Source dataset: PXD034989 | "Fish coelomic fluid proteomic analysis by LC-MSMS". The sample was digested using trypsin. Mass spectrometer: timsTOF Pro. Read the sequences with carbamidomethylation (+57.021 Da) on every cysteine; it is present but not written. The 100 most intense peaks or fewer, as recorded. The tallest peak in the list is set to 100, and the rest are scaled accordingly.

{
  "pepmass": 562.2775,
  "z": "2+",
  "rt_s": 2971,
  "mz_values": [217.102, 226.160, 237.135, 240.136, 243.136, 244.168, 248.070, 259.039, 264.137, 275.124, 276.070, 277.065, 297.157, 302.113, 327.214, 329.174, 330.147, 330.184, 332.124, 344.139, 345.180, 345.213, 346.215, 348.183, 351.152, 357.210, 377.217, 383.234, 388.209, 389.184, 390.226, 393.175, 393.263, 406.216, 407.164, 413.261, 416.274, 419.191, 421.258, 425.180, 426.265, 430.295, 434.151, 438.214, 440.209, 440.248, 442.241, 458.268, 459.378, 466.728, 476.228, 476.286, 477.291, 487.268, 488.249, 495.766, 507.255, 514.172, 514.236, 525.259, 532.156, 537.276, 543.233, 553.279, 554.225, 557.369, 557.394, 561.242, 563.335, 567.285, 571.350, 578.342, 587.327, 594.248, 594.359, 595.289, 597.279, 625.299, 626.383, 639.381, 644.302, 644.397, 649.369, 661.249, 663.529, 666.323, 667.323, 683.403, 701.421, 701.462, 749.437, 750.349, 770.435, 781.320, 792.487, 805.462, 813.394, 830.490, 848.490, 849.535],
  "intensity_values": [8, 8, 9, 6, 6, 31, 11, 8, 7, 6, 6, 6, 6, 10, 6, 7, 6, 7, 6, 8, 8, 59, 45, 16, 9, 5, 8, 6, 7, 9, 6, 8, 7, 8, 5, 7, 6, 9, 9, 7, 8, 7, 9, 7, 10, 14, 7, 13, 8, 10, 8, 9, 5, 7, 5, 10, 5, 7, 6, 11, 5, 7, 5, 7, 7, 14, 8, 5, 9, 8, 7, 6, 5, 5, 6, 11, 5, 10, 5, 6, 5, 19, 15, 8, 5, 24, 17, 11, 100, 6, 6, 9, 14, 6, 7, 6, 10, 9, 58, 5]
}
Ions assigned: 244.168 is y2, 345.213 is y3, 557.369 is y5, 644.397 is y6, 701.421 is y7, 848.490 is y8, 276.070 is b2, 426.265 is y4-H2O, 626.383 is y6-H2O, 683.403 is y7-H2O, 830.490 is y8-H2O, 495.766 is y9-H2O++, 248.070 is a2, 553.279 is precursor-H2O++
Top candidate: DCFGSLVTPK
P(correct): 0.99
Also possible: none
Elemental formula: C49H78N12O16S; Theoretical neutral mass: 1122.5379 Da; Backbone bonds with an ion: 6 of 9; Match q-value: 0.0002